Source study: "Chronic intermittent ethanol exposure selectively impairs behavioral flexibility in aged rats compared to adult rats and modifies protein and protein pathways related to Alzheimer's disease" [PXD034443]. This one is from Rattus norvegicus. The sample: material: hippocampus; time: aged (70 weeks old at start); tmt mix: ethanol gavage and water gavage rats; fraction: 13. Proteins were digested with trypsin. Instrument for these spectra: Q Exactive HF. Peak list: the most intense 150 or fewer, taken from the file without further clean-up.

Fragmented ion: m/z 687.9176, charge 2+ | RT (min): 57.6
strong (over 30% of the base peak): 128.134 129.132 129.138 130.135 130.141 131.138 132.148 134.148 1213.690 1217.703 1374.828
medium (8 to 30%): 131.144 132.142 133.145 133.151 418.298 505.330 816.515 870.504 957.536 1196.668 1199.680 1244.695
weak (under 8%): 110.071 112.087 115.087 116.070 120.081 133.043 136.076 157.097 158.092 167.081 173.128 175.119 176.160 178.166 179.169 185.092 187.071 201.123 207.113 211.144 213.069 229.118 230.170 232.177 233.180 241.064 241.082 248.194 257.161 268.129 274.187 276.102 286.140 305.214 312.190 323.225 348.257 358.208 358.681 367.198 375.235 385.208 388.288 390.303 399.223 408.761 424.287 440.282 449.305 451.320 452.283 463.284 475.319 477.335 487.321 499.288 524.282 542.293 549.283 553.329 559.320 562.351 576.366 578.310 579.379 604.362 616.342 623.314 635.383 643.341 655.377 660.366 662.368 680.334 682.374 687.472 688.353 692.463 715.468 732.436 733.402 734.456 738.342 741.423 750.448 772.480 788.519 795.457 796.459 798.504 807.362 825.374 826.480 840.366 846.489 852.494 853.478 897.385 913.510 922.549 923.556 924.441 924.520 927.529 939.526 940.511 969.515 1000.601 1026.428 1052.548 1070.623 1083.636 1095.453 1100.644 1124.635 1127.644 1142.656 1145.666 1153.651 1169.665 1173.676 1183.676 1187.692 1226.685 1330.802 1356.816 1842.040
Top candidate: [+304.2071]-LSPLTPSTVR
Reliability: secure
Calculated monoisotopic mass: 1373.8203 Da
Mass error: +0.2 ppm
Share of listed intensity explained: 63%
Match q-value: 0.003
Residues the ladder does not order: P3-L4, P6-S7
Ions assigned: 1374.828 is prec; 128.134 is reporter ion; 132.148 is reporter ion; 129.138 is reporter ion; 129.132 is reporter ion; 134.148 is reporter ion; 131.138 is reporter ion; 130.135 is reporter ion; 130.141 is reporter ion; 133.145 is reporter ion; 131.144 is reporter ion; 132.142 is reporter ion; 133.151 is reporter ion; 957.536 is y9; 870.504 is y8; 418.298 is b1; 816.515 is b5; 505.330 is b2; 175.119 is y1; 305.214 is whole tag; 715.468 is b4; 559.320 is y5; 542.293 is y5-NH3; 390.303 is a1; 660.366 is y6; 687.472 is a4; 798.504 is b5-H2O; 853.478 is y8-NH3; 643.341 is y6-NH3; 274.187 is y2; 158.092 is y1-NH3; 477.335 is a2; 788.519 is a5; 939.526 is y9-H2O; 940.511 is y9-NH3; 1083.636 is b8-H2O; 257.161 is y2-NH3; 1000.601 is b7; 358.208 is y3-NH3; 487.321 is b2-H2O; 375.235 is y3; 112.087 is imm(R-NH3); 852.494 is y8-H2O